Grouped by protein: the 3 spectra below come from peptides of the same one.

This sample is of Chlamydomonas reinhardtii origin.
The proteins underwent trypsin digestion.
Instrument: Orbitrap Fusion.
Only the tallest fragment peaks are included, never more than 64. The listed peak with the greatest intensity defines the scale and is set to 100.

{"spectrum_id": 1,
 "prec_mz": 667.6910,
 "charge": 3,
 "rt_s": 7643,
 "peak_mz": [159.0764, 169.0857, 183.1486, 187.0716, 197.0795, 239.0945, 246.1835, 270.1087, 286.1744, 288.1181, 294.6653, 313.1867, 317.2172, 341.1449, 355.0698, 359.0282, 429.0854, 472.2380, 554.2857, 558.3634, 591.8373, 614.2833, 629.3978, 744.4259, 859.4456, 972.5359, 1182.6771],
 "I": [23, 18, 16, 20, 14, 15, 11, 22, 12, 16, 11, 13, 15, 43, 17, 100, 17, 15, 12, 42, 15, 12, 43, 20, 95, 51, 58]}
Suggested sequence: DATALVM(ox)TPLLDDAGALAVK
How sure: 99%
Fragment annotation:
246.1835: y2
317.2172: y3
558.3634: y6
629.3978: y7
744.4259: y8
859.4456: y9
972.5359: y10
1182.6771: y12
591.8373: y12++
187.0716: b2
288.1181: b3
472.2380: b5
270.1087: b3-H2O
341.1449: b4-H2O
159.0764: a2
286.1744: TAL internal
313.1867: AGAL internal
554.2857: PLLDD internal

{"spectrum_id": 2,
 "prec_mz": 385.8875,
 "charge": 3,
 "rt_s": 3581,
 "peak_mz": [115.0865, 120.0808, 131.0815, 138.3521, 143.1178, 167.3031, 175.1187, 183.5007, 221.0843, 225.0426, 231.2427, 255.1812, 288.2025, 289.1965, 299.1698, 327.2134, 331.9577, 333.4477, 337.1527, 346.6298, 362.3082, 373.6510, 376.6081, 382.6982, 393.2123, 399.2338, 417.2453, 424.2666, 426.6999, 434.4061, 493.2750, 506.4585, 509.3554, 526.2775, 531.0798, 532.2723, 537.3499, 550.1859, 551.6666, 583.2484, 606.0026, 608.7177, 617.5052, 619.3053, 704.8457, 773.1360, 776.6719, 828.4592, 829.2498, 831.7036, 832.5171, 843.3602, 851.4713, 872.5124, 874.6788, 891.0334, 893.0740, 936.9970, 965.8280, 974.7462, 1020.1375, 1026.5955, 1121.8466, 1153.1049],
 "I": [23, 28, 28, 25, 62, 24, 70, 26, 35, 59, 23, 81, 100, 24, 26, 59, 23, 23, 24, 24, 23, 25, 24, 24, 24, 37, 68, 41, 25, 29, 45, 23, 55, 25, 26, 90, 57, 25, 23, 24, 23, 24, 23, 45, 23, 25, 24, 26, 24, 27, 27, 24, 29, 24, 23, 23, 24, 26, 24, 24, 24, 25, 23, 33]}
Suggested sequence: GLRPLSDELR
How sure: 99%
Fragment annotation:
175.1187: y1
288.2025: y2
417.2453: y3
532.2723: y4
619.3053: y5
493.2750: y8++
327.2134: b3
424.2666: b4
537.3499: b5
399.2338: y3-H2O
143.1178: a2
509.3554: a5

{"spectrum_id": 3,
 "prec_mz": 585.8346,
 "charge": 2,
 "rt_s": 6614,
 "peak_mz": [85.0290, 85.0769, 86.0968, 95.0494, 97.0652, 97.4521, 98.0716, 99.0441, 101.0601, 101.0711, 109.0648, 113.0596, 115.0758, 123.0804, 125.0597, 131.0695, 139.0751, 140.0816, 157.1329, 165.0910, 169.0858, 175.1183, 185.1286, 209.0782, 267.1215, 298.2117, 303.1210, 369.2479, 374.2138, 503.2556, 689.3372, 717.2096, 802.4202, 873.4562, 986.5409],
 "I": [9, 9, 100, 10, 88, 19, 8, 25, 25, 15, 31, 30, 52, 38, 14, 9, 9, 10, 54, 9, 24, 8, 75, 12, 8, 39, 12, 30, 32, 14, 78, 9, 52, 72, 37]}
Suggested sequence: ALLALWEAQR
How sure: 99%
Fragment annotation:
175.1183: y1
374.2138: y3
503.2556: y4
689.3372: y5
802.4202: y6
873.4562: y7
986.5409: y8
185.1286: b2
298.2117: b3
369.2479: b4
157.1329: a2
86.0968: Imm-L/I
101.0711: Imm-Q

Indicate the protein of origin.
Uncharacterized protein (CHLRE_17g712300v5, A0A2K3CPR2).

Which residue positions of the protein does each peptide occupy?
GLRPLSDELR (132-141), ALLALWEAQR (511-520), DATALVMTPLLDDAGALAVK (657-676).

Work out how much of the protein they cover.
The coverage comes to 40 of 995 residues, or 4%.